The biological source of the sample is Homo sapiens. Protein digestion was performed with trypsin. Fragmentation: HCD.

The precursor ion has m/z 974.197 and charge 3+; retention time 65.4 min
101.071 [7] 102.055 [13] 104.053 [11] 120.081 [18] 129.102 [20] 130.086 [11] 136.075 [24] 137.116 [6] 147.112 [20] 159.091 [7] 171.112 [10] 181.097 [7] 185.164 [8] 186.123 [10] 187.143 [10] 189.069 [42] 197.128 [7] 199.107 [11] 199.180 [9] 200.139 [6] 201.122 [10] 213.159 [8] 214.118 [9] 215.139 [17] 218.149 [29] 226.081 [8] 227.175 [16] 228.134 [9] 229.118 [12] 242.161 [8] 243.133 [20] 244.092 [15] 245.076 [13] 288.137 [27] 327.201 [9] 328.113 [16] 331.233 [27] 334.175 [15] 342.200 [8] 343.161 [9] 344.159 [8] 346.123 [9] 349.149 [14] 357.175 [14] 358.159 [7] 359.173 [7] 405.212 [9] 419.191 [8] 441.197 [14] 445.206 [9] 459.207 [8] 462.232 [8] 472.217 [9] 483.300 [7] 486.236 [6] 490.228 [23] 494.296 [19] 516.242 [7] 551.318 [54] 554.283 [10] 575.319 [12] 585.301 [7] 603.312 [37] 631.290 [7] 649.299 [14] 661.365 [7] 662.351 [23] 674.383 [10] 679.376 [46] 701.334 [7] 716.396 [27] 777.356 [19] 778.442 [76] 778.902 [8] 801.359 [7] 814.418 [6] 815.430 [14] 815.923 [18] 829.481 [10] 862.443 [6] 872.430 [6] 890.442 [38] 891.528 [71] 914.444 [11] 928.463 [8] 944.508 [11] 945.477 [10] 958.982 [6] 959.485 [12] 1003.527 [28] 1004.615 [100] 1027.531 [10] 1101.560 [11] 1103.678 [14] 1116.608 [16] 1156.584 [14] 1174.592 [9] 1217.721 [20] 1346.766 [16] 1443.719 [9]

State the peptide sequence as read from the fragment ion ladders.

The precursor at m/z 974.197 with charge 3+ has a neutral mass of 2919.569 Da.

The y series goes from the C-terminus, and its starting value is water plus a proton (19.018):
y1 147.112: +128.094 = K
y2 218.149: +71.037 = A
y3 331.233: +113.084 = L/I
y4 494.296: +163.063 = Y
y5 551.318: +57.022 = G
y6 679.376: +128.058 = Q
y7 778.442: +99.066 = V
y8 891.528: +113.086 = L/I
y9 1004.615: +113.087 = L/I
y10 1103.678: +99.063 = V
y11 1217.721: +114.043 = N
y12 1346.766: +129.045 = E
Delta (MH+ - last y): 1573.81 = an open gap

In the b series, reading runs from the N-terminus and begins at a proton (1.007):
b2 189.069: +188.062 = a mass that would fit G + M, or S + T
b3 288.137: +99.068 = V
b5 486.236: +198.099 = a mass that would fit P + T
b6 649.299: +163.063 = Y
b? 777.356: +128.057 = a mass that would fit Q, or A + G
b? 890.442: +113.086 = L/I
b? 1003.527: +113.085 = L/I
b? 1116.608: +113.081 = L/I

Across the two ladders, b 1116.608 to the complement of y 1346.766: 458.21 = an open gap

So far the sequence reads [188.062]V[198.099]Y[128.057]LLL[458.21]ENVLLVQGYLAK, with masses in place of the unread parts. Leu and Ile weigh the same, so both are written L.

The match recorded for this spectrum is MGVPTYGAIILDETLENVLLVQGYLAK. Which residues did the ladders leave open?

- MG: calculated 188.062, observed 188.062
- PT: calculated 198.100, observed 198.099
- GA: calculated 128.059, observed 128.057
- DETL: calculated 458.201, observed 458.21
Peptide mass: 2919.567 Da (calculated).

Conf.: 0.99
Annotated peaks: 147.112 -> y1; 218.149 -> y2; 331.233 -> y3; 494.296 -> y4; 551.318 -> y5; 679.376 -> y6; 778.442 -> y7; 891.528 -> y8; 1004.615 -> y9; 1103.678 -> y10; 1217.721 -> y11; 1346.766 -> y12; 189.069 -> b2; 288.137 -> b3; 486.236 -> b5; 649.299 -> b6; 777.356 -> b8; 890.442 -> b9; 1003.527 -> b10; 1116.608 -> b11; 129.102 -> y1-H2O; 130.086 -> y1-NH3; 200.139 -> y2-H2O; 201.122 -> y2-NH3; 662.351 -> y6-NH3; 631.290 -> b6-H2O; 872.430 -> b9-H2O; 1443.719 -> b14-H2O; 862.443 -> a9; 171.112 -> int(PT-CO); 181.097 -> int(PT-H2O); 185.164 -> int(VL-CO); 186.123 -> int(NV-CO); 187.143 -> int(TL-CO); 197.128 -> int(VP); 199.107 -> int(PT); 199.180 -> int(II-CO); 213.159 -> int(VL); 214.118 -> int(NV); 215.139 -> int(TL); 226.081 -> int(EN-H2O); 227.175 -> int(II); 228.134 -> int(VQ); 229.118 -> int(LD); 243.133 -> int(LE); 244.092 -> int(EN); 245.076 -> int(DE); 327.201 -> int(NVL); 328.113 -> int(DET-H2O); 334.175 -> int(GYL); 342.200 -> int(ILD); 343.161 -> int(ENV); 346.123 -> int(DET); 349.149 -> int(QGY); 357.175 -> int(LEN); 358.159 -> int(LDE); 405.212 -> int(YGAI); 419.191 -> int(PTYG); 459.207 -> int(LDET); 462.232 -> int(QGYL); 490.228 -> int(PTYGA); 603.312 -> int(PTYGAI); 101.071 -> Imm-Q; 102.055 -> Imm-E; 104.053 -> Imm-M; 136.075 -> Imm-Y